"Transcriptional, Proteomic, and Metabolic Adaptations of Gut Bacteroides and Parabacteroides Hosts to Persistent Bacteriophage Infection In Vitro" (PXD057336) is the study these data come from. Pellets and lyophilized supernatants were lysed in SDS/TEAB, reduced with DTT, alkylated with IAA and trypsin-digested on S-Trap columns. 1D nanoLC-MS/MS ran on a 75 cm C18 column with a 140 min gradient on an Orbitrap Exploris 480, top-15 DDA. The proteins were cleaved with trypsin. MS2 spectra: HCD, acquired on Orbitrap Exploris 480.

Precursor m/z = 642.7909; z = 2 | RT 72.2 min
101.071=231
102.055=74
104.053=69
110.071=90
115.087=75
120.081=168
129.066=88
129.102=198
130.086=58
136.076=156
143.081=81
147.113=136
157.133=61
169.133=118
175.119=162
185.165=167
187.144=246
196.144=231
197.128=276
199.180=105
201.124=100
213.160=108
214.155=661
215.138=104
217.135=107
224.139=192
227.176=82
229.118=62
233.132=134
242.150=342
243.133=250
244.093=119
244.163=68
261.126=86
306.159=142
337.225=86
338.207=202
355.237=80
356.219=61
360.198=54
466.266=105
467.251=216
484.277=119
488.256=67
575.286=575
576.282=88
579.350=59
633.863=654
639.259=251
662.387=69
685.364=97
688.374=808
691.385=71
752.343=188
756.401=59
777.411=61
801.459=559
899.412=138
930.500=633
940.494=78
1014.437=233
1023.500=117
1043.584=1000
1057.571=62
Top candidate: AAQDFISMDMR
Est. probability: 0.90
Elemental formula: C53H85N15O18S2 | Monoisotopic mass: 1283.5638 Da | Bonds covered: 7 of 10 | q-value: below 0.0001 | Protein: Tetratricopeptide repeat protein (DWX27_14400, A0AAQ0RSK4) | Residues: 383-393 | Observed mass: 1283.567 Da
Fragment assignments:
  101.071 Q immonium
  104.053 M immonium
  115.087 a2
  120.081 F immonium
  143.081 b2
  175.119 y1
  306.159 y2
  639.259 y5
  752.343 y6
  899.412 y7
  1014.437 y8
Looks chimeric with: QILEIISQNAR (2+), giving b2 242.150, y3 360.198, b4 484.277, y4 488.256, y5 575.286, y6 688.374, y7 801.459, y8 930.500, y9 1043.584